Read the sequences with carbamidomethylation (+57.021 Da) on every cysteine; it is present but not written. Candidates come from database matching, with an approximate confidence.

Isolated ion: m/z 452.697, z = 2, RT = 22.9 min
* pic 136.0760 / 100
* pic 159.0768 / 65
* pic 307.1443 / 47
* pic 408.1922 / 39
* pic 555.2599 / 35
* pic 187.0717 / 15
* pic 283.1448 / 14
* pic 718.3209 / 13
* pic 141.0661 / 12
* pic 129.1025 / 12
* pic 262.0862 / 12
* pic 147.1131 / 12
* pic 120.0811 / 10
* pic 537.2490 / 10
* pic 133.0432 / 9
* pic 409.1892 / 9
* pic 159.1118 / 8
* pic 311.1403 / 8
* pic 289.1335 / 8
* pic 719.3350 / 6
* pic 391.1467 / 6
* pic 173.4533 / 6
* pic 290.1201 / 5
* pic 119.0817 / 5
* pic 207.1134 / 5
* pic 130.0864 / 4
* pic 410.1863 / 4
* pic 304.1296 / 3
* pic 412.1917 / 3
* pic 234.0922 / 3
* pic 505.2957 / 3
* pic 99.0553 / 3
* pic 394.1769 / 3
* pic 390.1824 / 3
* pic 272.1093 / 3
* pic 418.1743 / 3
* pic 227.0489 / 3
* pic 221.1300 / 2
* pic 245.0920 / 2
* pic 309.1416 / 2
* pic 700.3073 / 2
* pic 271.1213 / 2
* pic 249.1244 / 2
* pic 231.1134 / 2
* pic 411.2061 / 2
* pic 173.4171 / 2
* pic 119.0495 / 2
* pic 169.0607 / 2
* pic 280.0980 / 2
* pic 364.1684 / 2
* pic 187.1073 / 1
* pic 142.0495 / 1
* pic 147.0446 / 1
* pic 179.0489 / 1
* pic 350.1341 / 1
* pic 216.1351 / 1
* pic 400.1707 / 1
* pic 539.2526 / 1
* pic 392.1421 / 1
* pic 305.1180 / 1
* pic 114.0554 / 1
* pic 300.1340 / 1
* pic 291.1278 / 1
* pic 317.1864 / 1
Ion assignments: {"120.08": "imm. F", "129.10": "y1-H2O", "130.09": "y1-NH3", "133.04": "imm. C(cam)", "136.08": "imm. Y", "147.11": "y1", "159.08": "a2", "169.06": "b2-H2O", "187.07": "b2", "221.13": "internal FT-CO", "231.11": "internal FT-H2O", "234.09": "internal TC-CO", "249.12": "internal FT", "262.09": "internal TC", "283.14": "internal YF-CO", "289.13": "y2-H2O", "290.12": "y2-NH3", "307.14": "y2", "311.14": "internal YF", "350.13": "b3", "390.18": "y3-H2O", "408.19": "y3", "537.25": "y4-H2O", "555.26": "y4", "700.31": "y5-H2O", "718.32": "y5"}
Interpretation: DAYFTCK
Certainty: 99%
Elemental formula: C40H57N9O13S; Calculated monoisotopic mass: 903.3797 Da; Share of listed intensity explained: 79%; Cleavages seen: 5 of 6; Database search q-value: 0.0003; Taxon: Fusobacterium nucleatum; Observed mass: 903.379 Da; Residues whose order the peaks leave open: D1-A2

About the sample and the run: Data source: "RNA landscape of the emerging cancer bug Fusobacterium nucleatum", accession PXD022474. In terms of species, the sample is from Fusobacterium nucleatum subsp. nucleatum ATCC 23726. Sample conditions: strain: ATCC 23726. Enzymatic digestion was performed using trypsin. Acquired on Orbitrap Fusion with HCD.